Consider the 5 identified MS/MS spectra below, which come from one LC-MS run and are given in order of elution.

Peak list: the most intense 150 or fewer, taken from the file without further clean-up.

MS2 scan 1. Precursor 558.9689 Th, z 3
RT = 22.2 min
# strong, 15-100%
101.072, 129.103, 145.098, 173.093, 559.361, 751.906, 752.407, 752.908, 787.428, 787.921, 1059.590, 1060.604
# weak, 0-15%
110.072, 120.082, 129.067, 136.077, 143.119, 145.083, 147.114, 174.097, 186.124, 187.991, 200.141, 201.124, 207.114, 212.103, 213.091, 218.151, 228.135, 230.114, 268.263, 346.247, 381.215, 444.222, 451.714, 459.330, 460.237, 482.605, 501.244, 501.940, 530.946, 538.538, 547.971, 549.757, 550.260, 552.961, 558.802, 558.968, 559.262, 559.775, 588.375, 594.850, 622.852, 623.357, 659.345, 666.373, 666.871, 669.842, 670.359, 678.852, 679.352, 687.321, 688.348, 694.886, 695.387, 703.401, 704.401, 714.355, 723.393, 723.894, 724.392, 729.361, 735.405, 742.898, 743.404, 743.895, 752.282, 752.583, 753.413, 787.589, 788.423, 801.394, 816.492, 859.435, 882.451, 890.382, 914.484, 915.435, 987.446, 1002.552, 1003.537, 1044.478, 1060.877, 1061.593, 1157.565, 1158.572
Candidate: TAGGGSGKGWLDEIKAK
Estimated confidence: confident
Explained peaks: 101.07 [internal-AG-CO]; 129.07 [internal-AG]; 129.10 [y1-H2O]; 145.10 [a2]; 147.11 [y1]; 173.09 [b2]; 174.10 [b2+i]; 186.12 [internal-GK]; 200.14 [y2-H2O]; 201.12 [y2-NH3]; 212.10 [b3-H2O]; 218.15 [y2]; 230.11 [b3]; 346.25 [y3]; 459.33 [y4]; 552.96 [prec-H2O³⁺]; 558.97 [prec³⁺]; 588.38 [y5]; 622.85 [y11²⁺]; 623.36 [y11²⁺+i]; 666.37 [y12²⁺]; 666.87 [y12²⁺+i]; 694.89 [y13²⁺]; 703.40 [y6]; 704.40 [y6+i]; 723.39 [y14²⁺]; 723.89 [y14²⁺+i]; 724.39 [y14²⁺+2i]; 742.90 [y15-H2O²⁺]; 743.40 [y15-H2O²⁺+i]; 751.91 [y15²⁺]; 752.41 [y15²⁺+i]; 752.91 [y15²⁺+2i]; 753.41 [y15²⁺+3i]; 787.43 [y16²⁺]; 816.49 [y7]; 1002.55 [y8]; 1059.59 [y9]

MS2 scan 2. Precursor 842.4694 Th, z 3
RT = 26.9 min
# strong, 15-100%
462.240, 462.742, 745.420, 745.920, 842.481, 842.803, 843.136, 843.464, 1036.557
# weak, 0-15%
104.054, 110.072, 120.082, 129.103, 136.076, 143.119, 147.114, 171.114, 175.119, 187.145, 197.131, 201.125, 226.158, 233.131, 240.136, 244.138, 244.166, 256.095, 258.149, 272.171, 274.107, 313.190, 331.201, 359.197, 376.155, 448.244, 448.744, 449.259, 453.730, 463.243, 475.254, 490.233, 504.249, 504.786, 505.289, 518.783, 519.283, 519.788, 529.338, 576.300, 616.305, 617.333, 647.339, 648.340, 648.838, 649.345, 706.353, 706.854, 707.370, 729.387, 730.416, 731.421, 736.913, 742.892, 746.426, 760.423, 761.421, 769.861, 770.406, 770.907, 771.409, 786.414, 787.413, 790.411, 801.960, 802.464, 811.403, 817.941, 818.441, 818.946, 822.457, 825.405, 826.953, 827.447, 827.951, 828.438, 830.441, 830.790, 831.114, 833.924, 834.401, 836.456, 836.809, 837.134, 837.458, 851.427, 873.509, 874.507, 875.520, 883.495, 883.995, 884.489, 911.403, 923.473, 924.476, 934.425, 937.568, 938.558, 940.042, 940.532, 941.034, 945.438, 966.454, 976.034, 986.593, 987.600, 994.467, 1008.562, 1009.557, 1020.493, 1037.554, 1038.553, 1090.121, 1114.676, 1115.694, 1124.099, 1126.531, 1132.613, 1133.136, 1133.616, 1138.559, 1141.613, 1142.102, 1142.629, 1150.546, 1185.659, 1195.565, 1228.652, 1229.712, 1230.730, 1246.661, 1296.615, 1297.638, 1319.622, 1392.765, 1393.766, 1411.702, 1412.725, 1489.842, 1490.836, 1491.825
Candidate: RTATGEIGHLPYDKLIIATGSSPK
Estimated confidence: confident
Explained peaks: 110.07 [imm H]; 129.10 [y1-H2O]; 136.08 [imm Y]; 143.12 [internal-IG-CO]; 147.11 [y1]; 171.11 [internal-IG]; 226.16 [y2-H2O]; 244.14 [b5²⁺]; 244.17 [y2]; 313.19 [y3-H2O]; 331.20 [y3]; 376.16 [internal-PYD]; 453.73 [b9-NH3²⁺]; 462.24 [b9²⁺]; 462.74 [b9²⁺+i]; 463.24 [b9²⁺+2i]; 475.25 [y5]; 504.25 [internal-PYDK]; 518.78 [b10²⁺]; 519.28 [b10²⁺+i]; 519.79 [b10²⁺+2i]; 576.30 [y6]; 616.31 [b6]; 617.33 [internal-PYDKL]; 647.34 [y7]; 648.34 [y7+i]; 706.35 [b13²⁺]; 706.85 [b13²⁺+i]; 729.39 [b7]; 730.42 [internal-PYDKLI]; 731.42 [internal-PYDKLI+i]; 736.91 [y14-NH3²⁺]; 745.42 [y14²⁺]; 745.92 [y14²⁺+i]; 746.43 [y14²⁺+2i]; 760.42 [y8]; 761.42 [y8+i]; 770.41 [b14²⁺]; 770.91 [b14²⁺+i]; 771.41 [b14²⁺+2i]; 786.41 [b8]; 787.41 [b8+i]; 801.96 [y15²⁺]; 802.46 [y15²⁺+i]; 817.94 [b15-H2O²⁺]; 818.44 [b15-H2O²⁺+i]; 818.95 [b15-H2O²⁺+2i]; 826.95 [b15²⁺]; 827.45 [b15²⁺+i]; 827.95 [b15²⁺+2i]; 836.46 [prec-H2O³⁺]; 873.51 [y9]; 874.51 [y9+i]; 883.50 [b16²⁺]; 884.00 [b16²⁺+i]; 884.49 [b16²⁺+2i]; 923.47 [b9]; 924.48 [b9+i]; 940.04 [b17²⁺]; 986.59 [y10]; 987.60 [y10+i]; 1008.56 [a10]; 1009.56 [a10+i]; 1036.56 [b10]; 1037.55 [b10+i]; 1038.55 [b10+2i]; 1114.68 [y11]; 1132.61 [b22-H2O²⁺]; 1133.62 [b11]; 1141.61 [b22²⁺]; 1229.71 [y12]; 1392.77 [y13]; 1393.77 [y13+i]; 1411.70 [b13]; 1489.84 [y14]; 1490.84 [y14+i]

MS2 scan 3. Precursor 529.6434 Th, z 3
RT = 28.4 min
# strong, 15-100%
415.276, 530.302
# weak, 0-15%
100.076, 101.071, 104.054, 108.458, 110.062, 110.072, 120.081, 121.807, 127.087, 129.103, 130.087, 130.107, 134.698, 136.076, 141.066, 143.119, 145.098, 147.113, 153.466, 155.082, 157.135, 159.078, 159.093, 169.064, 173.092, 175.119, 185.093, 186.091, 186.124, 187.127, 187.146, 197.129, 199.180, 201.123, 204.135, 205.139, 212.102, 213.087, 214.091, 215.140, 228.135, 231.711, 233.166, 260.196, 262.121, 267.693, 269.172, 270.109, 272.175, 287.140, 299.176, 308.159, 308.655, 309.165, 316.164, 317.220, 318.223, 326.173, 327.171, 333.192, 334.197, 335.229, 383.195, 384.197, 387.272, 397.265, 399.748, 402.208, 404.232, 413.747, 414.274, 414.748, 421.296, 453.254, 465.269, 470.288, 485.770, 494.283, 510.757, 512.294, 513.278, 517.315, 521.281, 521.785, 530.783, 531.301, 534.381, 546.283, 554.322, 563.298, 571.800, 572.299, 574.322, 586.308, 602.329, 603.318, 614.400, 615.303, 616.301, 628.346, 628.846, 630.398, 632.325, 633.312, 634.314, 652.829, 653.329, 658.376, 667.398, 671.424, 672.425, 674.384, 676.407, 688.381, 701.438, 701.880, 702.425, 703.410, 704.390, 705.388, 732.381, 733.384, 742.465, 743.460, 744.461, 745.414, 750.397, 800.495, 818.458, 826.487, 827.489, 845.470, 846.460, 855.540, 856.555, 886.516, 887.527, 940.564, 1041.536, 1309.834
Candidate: RFGGQSVLAGNILVR
Estimated confidence: probable
Explained peaks: 101.07 [imm Q]; 120.08 [imm F]; 175.12 [y1]; 308.16 [b6-H2O²⁺]; 387.27 [y3]; 546.28 [b5]; 614.40 [y5]; 615.30 [b6-H2O]; 616.30 [b6-H2O+i]; 633.31 [b6]; 634.31 [b6+i]; 671.42 [y6]; 672.43 [y6+i]; 704.39 [a7]; 705.39 [a7+i]; 732.38 [b7]; 733.38 [b7+i]; 742.47 [y7]; 845.47 [b8]; 855.54 [y8]

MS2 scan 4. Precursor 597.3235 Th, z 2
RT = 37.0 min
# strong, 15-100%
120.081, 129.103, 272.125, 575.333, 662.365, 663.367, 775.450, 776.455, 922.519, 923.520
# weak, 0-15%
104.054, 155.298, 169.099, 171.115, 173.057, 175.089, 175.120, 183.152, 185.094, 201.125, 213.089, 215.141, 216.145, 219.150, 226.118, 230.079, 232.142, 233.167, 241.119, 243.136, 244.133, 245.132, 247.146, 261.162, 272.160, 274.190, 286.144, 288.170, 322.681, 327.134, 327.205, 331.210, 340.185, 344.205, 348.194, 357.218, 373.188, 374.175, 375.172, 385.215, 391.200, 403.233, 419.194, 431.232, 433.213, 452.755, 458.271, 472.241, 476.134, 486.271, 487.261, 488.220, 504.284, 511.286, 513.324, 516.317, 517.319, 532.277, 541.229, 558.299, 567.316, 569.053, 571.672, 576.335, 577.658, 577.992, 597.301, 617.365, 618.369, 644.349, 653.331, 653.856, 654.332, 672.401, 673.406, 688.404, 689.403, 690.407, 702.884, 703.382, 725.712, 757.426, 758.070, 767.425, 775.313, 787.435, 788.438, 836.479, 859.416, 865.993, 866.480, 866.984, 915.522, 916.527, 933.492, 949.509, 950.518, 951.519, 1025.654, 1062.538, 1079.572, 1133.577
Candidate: GDVFLSPFVGR
Estimated confidence: confident
Explained peaks: 120.08 [imm F]; 173.06 [b2]; 175.12 [y1]; 185.09 [internal-SP]; 201.13 [internal-LS]; 219.15 [internal-VF-CO]; 232.14 [y2]; 233.17 [internal-FL-CO]; 244.13 [a3]; 245.13 [internal-PF]; 247.15 [internal-VF]; 261.16 [internal-FL]; 272.13 [b3]; 288.17 [y5²⁺]; 322.68 [y6-H2O²⁺]; 331.21 [y3]; 348.19 [internal-FLS]; 391.20 [a4]; 419.19 [b4]; 431.23 [internal-SPFV]; 452.76 [y8-H2O²⁺]; 504.28 [a5]; 532.28 [b5]; 575.33 [y5]; 576.34 [y5+i]; 644.35 [y6-H2O]; 662.37 [y6]; 663.37 [y6+i]; 775.45 [y7]; 776.46 [y7+i]; 922.52 [y8]; 923.52 [y8+i]

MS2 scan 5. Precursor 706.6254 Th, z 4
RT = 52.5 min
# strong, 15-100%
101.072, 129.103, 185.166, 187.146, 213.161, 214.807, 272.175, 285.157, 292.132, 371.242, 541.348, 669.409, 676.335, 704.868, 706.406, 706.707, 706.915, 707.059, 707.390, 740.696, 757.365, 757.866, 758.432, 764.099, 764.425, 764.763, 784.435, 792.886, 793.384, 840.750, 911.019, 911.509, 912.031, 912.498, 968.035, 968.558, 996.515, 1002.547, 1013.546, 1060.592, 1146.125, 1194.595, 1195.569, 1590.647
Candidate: MGQQQVDAEHLLYALLTQDQGLVPR
Estimated confidence: probable
Explained peaks: 101.07 [imm Q]; 272.18 [y2]; 371.24 [y3]; 541.35 [y5]; 669.41 [y6]; 757.37 [b13²⁺]; 757.87 [b13²⁺+i]; 784.44 [y7]; 792.89 [b14²⁺]; 793.38 [b14²⁺+i]; 912.50 [y8]; 996.52 [y9-NH3]; 1013.55 [y9]

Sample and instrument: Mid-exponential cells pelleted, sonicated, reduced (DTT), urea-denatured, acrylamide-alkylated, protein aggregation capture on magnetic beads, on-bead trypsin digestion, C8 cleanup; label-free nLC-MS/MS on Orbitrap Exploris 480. Enzymatic digestion was performed using trypsin. Fragmentation was carried out by HCD, with Orbitrap Exploris 480 as the instrument.